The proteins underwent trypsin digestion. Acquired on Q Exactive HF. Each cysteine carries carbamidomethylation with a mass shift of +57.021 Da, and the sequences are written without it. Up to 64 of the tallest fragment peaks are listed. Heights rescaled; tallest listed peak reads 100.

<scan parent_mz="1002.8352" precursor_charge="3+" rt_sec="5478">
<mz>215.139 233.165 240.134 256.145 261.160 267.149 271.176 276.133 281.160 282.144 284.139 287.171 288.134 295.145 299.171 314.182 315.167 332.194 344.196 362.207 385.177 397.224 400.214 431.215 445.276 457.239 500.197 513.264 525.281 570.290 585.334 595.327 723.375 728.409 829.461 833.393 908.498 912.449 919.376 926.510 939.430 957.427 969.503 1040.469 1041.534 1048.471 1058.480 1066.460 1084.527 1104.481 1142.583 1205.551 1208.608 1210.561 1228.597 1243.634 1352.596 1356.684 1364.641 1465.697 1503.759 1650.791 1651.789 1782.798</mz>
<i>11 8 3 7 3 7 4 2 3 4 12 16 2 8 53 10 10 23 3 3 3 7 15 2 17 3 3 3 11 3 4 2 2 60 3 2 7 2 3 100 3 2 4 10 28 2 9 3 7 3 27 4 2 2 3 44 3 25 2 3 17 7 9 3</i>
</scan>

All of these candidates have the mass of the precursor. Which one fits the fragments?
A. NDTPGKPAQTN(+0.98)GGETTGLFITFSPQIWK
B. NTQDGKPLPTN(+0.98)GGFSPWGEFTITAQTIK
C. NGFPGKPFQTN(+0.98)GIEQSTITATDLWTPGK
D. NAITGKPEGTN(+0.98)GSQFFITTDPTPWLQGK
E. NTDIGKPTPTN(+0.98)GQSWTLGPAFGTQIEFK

D fits best.

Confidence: 0.98
Assignments: {"926.510": "y8", "728.409": "y6", "299.171": "b3", "1243.634": "y11", "1041.534": "y9", "1142.583": "y10", "332.194": "y3", "445.276": "y4", "287.171": "internal-TGK", "400.214": "b4", "284.139": "internal-PW", "215.139": "internal-IT", "525.281": "internal-PWLQ", "315.167": "y3-NH3", "314.182": "y3-H2O", "1651.789": "b16 13C", "233.165": "internal-FI-CO", "295.145": "internal-FF", "267.149": "internal-FF-CO", "1084.527": "b11", "397.224": "internal-PWL", "908.498": "y8-H2O", "1650.791": "b16", "256.145": "internal-PW-CO", "969.503": "b10", "585.334": "b6", "282.144": "b3-NH3", "271.176": "a3", "1228.597": "b13", "281.160": "b3-H2O", "261.160": "internal-FI", "457.239": "b5", "500.197": "internal-PEGTN(+0.98)", "829.461": "y7", "344.196": "internal-FIT-H2O", "362.207": "internal-FIT", "595.327": "internal-PTPWL", "1210.561": "b13-H2O", "431.215": "internal-ITTD", "276.133": "internal-QF"}